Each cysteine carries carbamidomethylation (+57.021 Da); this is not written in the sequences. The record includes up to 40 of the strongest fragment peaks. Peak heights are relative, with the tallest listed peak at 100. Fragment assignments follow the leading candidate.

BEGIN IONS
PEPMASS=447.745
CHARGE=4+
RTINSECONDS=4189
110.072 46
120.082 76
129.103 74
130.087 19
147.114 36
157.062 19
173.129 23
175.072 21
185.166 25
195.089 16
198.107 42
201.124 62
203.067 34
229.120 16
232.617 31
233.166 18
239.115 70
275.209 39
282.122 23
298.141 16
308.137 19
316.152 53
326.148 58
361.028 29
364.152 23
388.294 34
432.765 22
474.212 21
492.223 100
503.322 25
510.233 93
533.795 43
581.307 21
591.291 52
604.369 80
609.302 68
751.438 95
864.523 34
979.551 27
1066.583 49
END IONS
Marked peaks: 110.072 imm H | 120.082 imm F | 129.103 y1-H2O | 130.087 y1-NH3 | 147.114 y1 | 173.129 int IS-CO | 175.072 int SD-CO | 201.124 int IS | 203.067 int SD | 229.120 int DL | 239.115 b2 | 275.209 y2 | 298.141 int ISD-H2O | 308.137 b3-H2O | 316.152 int ISD | 326.148 b3 | 364.152 int FTD | 388.294 y3 | 432.765 y7++ | 492.223 b5-H2O | 503.322 y4 | 510.233 b5 | 533.795 y9++ | 581.307 a6 | 591.291 b6-H2O | 604.369 y5 | 609.302 b6 | 751.438 y6 | 864.523 y7 | 979.551 y8 | 1066.583 y9
What it could be: {"HTSPSVISDLFTDIKK": "99%"}
Modified residues: none
Molecular formula: C80H130N20O26
Monoisotopic mass: 1786.9465 Da
Bonds covered: 13 of 15
Source protein: Nesprin-2 (SYNE2, Q8WXH0)
Observed mass: 1786.951 Da
Order taken from the database: H1-T2, P4-S5

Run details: In terms of species, the sample is from Homo sapiens. The sample: material: kidney tissue; method: LC-MS/MS, Q Exactive HF. enzyme=trypsin. Fragmentation technique: HCD.